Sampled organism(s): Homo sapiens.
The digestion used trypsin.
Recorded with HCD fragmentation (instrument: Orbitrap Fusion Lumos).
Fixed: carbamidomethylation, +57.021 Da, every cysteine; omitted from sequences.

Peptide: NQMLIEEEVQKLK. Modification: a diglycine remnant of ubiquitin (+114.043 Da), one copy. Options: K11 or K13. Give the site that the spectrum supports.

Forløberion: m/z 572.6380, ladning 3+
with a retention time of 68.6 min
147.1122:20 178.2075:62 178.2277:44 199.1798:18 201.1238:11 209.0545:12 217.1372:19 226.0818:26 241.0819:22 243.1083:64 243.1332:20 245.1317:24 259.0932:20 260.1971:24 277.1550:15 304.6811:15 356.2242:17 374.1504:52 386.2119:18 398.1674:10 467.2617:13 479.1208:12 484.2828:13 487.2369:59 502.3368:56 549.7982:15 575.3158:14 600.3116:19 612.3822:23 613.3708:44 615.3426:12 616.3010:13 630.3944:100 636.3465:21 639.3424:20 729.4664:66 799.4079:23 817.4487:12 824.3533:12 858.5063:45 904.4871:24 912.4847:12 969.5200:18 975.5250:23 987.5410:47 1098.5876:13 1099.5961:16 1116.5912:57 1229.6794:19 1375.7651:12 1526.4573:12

Position of the modification: K11. Written out: NQMLIEEEVQK[+114.0429]LK. Ion evidence (y1 at 147.1122 and y2 at 260.1971) fits K11, not K13.

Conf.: very high
Fragment ions: y1 147.1122; y2 260.1971; y3 502.3368; y4 630.3944; y5 729.4664; y6 858.5063; y7 987.5410; y8 1116.5912; y9 1229.6794; y9++ 615.3426; b2 243.1083; b3 374.1504; b4 487.2369; b5 600.3116; y4-H2O 612.3822; y4-NH3 613.3708; y8-H2O 1098.5876; y8-H2O++ 549.7982; b2-NH3 226.0818; internal-ML-CO 217.1372; internal-EE-H2O 241.0819; internal-IE 243.1332; internal-ML 245.1317; internal-EE 259.0932; y8-H2O isotope 1099.5961